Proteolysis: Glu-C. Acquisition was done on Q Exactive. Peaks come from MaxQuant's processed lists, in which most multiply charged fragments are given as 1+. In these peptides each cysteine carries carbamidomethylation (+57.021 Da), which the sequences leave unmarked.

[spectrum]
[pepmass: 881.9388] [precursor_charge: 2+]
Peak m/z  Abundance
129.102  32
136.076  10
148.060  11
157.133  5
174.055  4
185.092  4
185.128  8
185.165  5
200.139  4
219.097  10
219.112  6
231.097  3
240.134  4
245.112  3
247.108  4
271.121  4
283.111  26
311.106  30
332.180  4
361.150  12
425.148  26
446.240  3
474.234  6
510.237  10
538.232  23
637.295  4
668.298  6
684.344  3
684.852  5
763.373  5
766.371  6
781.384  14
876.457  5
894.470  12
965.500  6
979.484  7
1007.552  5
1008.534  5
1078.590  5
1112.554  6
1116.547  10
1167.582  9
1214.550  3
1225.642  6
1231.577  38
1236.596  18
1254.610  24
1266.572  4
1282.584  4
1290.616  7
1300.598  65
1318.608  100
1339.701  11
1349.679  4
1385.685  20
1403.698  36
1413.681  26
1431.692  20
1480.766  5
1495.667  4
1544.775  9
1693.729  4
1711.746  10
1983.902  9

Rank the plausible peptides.
M(+15.99)YNILKAEHDSILAE 99%

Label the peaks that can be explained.
b_11 at 1318.61, b_11-H2O at 1300.60, b_10 at 1231.58, a_12 at 1403.70, b_2 at 311.11, a_2 at 283.11, b_3 at 425.15, b_12-H2O at 1413.68, b_11-CH4SO at 1254.61, b_4 at 538.23, b_12 at 1431.69, b_3-CH4SO at 361.15, y_1 at 148.06, a_4 at 510.24, b_9 at 1116.55, y_2 at 219.10, immonium Y at 136.08, b_10-CH4SO at 1167.58, b_13 at 1544.78, int. LA at 185.13, b_8 at 979.48, a_11 at 1290.62, y_11 at 1225.64, b_4-CH4SO at 474.23, y_7-H2O at 766.37, y_10 at 1112.55, int. LA-CO at 157.13, int. KA at 200.14, b_2-CH4SO at 247.11, y_3 at 332.18, b_10-NH3 at 1214.55

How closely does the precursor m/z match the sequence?
The calculated m/z is 881.9376, so the error is +1.3 ppm.

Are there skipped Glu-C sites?
Number missed: 1, directly after E8.